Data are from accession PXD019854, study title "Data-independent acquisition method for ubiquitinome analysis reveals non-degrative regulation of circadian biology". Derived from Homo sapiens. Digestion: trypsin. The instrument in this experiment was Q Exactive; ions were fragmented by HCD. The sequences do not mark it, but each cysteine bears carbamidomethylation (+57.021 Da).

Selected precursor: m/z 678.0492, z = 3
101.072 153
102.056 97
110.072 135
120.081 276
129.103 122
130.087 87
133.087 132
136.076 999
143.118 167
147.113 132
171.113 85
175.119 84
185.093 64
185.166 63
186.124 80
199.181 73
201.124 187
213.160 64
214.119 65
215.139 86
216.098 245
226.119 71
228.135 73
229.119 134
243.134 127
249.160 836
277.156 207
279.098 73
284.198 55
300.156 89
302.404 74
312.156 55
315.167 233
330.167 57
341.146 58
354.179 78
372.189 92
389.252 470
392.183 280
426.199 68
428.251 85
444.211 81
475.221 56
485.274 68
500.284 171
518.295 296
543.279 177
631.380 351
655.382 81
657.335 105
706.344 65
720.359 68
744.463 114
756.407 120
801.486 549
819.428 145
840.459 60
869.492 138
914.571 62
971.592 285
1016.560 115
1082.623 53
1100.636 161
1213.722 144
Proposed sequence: IYDITNVLEGIGLIEK(gg)K
Estimated probability: 99%
Elemental formula: C92H154N22O29
Theoretical neutral mass: 2031.1252 Da
Bond coverage: 13 of 16
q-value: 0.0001
Protein match: Transcription factor E2F4 (E2F4, Q16254)
Organism: Homo sapiens
Order taken from the database: I1-Y2, I4-N6
Peak labels: immonium E = 102.056, y1-H2O = 129.103, y1-NH3 = 130.087, immonium Y = 136.076, internal-GI-CO = 143.118, y1 = 147.113, internal-GI = 171.113, internal-VL-CO = 185.166, internal-NV-CO = 186.124, internal-DI-CO = 201.124, internal-VL = 213.160, internal-NV = 214.119, internal-IT = 215.139, internal-TN = 216.098, internal-GIG = 228.135, internal-DI = 229.119, internal-LE = 243.134, a2 = 249.160, b2 = 277.156, internal-YD = 279.098, internal-IGL = 284.198, internal-LEG = 300.156, internal-DIT-H2O = 312.156, internal-TNV = 315.167, internal-DIT = 330.167, internal-EK(gg)-H2O = 354.179, internal-EK(gg) = 372.189, y2 = 389.252, b3 = 392.183, internal-ITNV = 428.251, internal-DITN = 444.211, internal-IEK(gg) = 485.274, y3-H2O = 500.284, y3 = 518.295, y4 = 631.380, b6 = 720.359, y5 = 744.463, y6 = 801.486, b7 = 819.428, y15-H2O++ = 869.492, y7 = 914.571, y8 = 971.592, y9-H2O = 1082.623, y9 = 1100.636, y10 = 1213.722
Apparently also in the isolation window: DPQFLVTFFSR [z=2] - y1 = 175.119, b3 = 341.146, y5 = 657.335, y6 = 756.407, y8 = 1016.560